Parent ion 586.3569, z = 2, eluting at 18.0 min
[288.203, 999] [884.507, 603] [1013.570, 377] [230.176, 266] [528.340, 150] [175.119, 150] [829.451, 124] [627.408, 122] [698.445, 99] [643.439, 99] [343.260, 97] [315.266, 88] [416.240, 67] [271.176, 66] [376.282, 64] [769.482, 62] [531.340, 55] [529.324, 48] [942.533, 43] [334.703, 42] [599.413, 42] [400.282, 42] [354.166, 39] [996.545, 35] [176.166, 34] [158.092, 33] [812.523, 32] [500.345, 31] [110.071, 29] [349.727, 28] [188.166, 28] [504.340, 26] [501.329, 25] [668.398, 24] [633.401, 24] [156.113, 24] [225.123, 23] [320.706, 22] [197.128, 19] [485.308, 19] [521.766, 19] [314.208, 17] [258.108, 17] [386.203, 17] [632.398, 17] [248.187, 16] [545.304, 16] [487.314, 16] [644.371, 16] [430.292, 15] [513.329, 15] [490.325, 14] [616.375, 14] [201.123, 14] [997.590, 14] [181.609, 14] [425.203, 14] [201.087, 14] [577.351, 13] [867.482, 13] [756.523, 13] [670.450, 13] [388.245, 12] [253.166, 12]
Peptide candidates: {"(+229.16)-IGQVAADLR": "secure, 99%"}
Calculated mass: 1170.6924 Da | Mass error: +5.9 ppm | Share of listed intensity explained: 62% | Cleavages seen: 8 of 8 | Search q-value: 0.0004 | From protein: Large ribosomal subunit protein uL6 (rplF, P0AG57) | Residues: 141-149 | Specificity: one end was not made by the enzyme
Fragment annotation:
mz,ion
158.092,y1-NH3
175.119,y1
258.108,internal AAD
271.176,y2-NH3
288.203,y2
315.266,a1
343.260,b1
386.203,y3-NH3
400.282,b2
500.345,a3
528.340,b3
545.304,y5
577.351,parent-H2O++
599.413,a4
627.408,b4
644.371,y6
670.450,a5
698.445,b5
769.482,b6
829.451,y8
867.482,b7-NH3
884.507,b7
997.590,b8

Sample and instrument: In terms of species, the sample is from Escherichia coli. Recorded for this sample: strain: DH5-alpha; material: cell lysate digest; medium: LB broth. Digestion enzyme: trypsin. Instrument: Orbitrap Fusion; fragmentation: HCD.